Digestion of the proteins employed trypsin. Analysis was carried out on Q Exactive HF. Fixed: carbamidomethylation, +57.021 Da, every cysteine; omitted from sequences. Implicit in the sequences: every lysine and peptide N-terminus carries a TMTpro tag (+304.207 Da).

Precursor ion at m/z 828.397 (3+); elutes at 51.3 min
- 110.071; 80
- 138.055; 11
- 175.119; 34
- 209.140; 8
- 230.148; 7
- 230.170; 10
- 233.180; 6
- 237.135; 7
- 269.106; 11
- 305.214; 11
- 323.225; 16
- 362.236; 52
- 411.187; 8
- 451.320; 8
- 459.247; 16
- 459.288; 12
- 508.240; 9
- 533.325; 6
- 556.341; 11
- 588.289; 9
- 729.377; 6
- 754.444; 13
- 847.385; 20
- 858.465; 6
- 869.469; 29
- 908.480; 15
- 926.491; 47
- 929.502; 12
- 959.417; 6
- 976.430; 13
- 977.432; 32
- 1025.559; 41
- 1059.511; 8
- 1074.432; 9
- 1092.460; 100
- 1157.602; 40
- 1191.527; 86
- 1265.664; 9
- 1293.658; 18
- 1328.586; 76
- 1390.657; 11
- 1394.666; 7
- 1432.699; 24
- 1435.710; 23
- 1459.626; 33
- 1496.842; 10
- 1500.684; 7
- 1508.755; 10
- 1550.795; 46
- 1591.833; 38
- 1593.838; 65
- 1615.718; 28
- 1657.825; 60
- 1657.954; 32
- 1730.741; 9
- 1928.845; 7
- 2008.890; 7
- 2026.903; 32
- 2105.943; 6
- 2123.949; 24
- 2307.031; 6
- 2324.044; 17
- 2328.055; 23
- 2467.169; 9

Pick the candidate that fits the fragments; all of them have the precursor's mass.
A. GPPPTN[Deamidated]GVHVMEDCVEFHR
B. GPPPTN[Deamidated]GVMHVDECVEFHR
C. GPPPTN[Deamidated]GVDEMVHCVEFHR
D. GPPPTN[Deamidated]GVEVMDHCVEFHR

The answer is GPPPTN[Deamidated]GVMHVDECVEFHR, option B. Counting the matched b and y ions gives 11 for A, 13 for B, 11 for C and 11 for D.

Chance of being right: 99%
Fragment annotation: imm(H) 110.071, y1 175.119, intact tag 305.214, b1 362.236, internal PPTN[Deamidated] 411.187, y3 459.247, b2 459.288, internal PPPTN[Deamidated] 508.240, b3 556.341, y4 588.289, b5 754.444, y6 847.385, b6 869.469, b7-H2O 908.480, b7 926.491, y7 976.430, b8 1025.559, y8-NH3 1074.432, a10 1265.664, b10 1293.658